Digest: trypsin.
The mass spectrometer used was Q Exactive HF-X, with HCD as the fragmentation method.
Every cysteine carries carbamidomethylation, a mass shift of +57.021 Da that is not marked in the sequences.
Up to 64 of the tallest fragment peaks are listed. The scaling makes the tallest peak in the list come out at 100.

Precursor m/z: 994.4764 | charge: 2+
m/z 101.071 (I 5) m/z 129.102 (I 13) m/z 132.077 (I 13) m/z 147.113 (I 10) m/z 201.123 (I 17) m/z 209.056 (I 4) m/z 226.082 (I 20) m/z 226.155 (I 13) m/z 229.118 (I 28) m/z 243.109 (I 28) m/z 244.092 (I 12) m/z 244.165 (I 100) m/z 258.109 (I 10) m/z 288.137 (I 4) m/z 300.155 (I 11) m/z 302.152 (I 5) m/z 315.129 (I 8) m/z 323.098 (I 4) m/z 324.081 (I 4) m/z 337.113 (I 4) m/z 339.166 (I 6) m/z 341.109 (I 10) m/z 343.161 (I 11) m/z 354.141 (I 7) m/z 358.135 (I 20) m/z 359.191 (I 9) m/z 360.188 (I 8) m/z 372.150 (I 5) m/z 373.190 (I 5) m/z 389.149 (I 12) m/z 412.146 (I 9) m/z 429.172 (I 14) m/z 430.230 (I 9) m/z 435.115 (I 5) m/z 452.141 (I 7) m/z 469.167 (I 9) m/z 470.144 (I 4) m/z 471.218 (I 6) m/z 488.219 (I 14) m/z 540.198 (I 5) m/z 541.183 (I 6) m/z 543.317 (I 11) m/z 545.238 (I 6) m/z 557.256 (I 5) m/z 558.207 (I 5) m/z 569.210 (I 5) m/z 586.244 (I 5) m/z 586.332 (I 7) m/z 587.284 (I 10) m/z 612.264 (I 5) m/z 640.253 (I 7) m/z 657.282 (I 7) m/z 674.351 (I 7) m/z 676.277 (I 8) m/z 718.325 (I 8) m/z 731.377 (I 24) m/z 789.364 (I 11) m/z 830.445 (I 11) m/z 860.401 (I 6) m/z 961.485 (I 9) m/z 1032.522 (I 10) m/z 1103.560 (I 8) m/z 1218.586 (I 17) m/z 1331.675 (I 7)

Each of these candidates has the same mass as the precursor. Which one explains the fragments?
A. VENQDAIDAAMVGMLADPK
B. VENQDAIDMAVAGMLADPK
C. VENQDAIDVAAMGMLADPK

Candidate A: VENQDAIDAAMVGMLADPK. The number of matched b and y ions is 18 for A, 15 for B and 15 for C.

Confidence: confident
Assigned peaks: 101.071 (imm(Q)), 129.102 (y1-H2O), 147.113 (y1), 201.123 (a2), 226.082 (EN-H2O internal), 226.155 (y2-H2O), 229.118 (b2), 243.109 (NQ internal), 244.092 (EN internal), 244.165 (y2), 258.109 (DAA internal), 288.137 (MVG internal), 300.155 (DAI internal), 302.152 (AMV internal), 315.129 (QDA internal), 343.161 (b3), 354.141 (ENQ-H2O internal), 358.135 (NQD internal), 359.191 (y3), 372.150 (ENQ internal), 373.190 (AAMV internal), 389.149 (DAAM internal), 429.172 (NQDA internal), 430.230 (y4), 471.218 (b4), 543.317 (y5), 586.244 (b5), 640.253 (b6-NH3), 657.282 (b6), 674.351 (y6), 731.377 (y7), 830.445 (y8), 961.485 (y9), 1032.522 (y10), 1103.560 (y11), 1218.586 (y12), 1331.675 (y13)